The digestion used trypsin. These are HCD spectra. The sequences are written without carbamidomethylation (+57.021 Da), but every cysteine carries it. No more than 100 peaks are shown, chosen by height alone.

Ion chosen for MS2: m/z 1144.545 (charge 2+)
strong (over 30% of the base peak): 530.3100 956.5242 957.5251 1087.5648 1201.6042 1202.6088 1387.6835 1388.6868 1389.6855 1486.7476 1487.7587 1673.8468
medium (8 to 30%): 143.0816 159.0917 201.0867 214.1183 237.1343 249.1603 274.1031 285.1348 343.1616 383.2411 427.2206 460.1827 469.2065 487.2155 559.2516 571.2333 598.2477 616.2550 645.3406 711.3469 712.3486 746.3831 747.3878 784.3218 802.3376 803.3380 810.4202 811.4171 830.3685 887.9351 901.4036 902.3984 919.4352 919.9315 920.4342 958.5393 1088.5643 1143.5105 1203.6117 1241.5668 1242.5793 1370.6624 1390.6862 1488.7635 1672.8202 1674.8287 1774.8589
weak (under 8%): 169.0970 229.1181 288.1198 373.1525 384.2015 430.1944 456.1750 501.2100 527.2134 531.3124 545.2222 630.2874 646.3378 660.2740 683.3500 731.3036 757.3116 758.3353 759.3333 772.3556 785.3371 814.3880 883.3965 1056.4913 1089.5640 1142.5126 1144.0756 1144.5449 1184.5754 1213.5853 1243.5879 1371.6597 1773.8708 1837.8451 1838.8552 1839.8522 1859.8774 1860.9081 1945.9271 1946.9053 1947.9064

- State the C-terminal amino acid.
  Lysine, written K.

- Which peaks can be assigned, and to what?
  y3 383.2411; y4 530.3100; y5 645.3406; y6 746.3831; y8 956.5242; y9 1087.5648; y10 1201.6042; y11 1387.6835; y12 1486.7476; y13 1672.8202; y16 1945.9271; b2 143.0816; b3 214.1183; b4 343.1616; b5 430.1944; b6 487.2155; b7 616.2550; b8 802.3376; b9 901.4036; y10-NH3 1184.5754; y11-NH3 1370.6624; b6-H2O 469.2065; b7-H2O 598.2477; b8-H2O 784.3218; b9-H2O 883.3965; precursor²⁺ 1144.5449; int. AE 201.0867; int. HV 237.1343; int. ESG 274.1031; int. FH 285.1348; int. AES 288.1198; int. GEW 373.1525; int. FHV 384.2015; int. PLTD 427.2206; int. SGEW 460.1827; int. TDFH 501.2100; int. PLTDFH 711.3469; W immonium 159.0917; y4 M+1 531.3124; y5 M+1 646.3378; int. PLTDFH M+1 712.3486; y6 M+1 747.3878; b8 M+1 803.3380; y8 M+1 957.5251; y9 M+1 1088.5643; y9 M+2 1089.5640; y10 M+1 1202.6088; y10 M+2 1203.6117; y11-NH3 M+1 1371.6597; y11 M+1 1388.6868; y11 M+2 1389.6855; y11 M+3 1390.6862; y12 M+1 1487.7587; y12 M+2 1488.7635

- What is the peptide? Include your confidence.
  1. AAAESGEWVWNMPLTDFHVK | 99%

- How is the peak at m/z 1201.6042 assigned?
  The m/z 1201.6042 peak is y10, meaning the last 10 residues (NMPLTDFHVK), charge 1+.

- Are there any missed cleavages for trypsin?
  None were missed.

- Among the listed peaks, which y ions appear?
  y3, y4, y5, y6, y8, y9, y10, y11, y12, y13 and y16.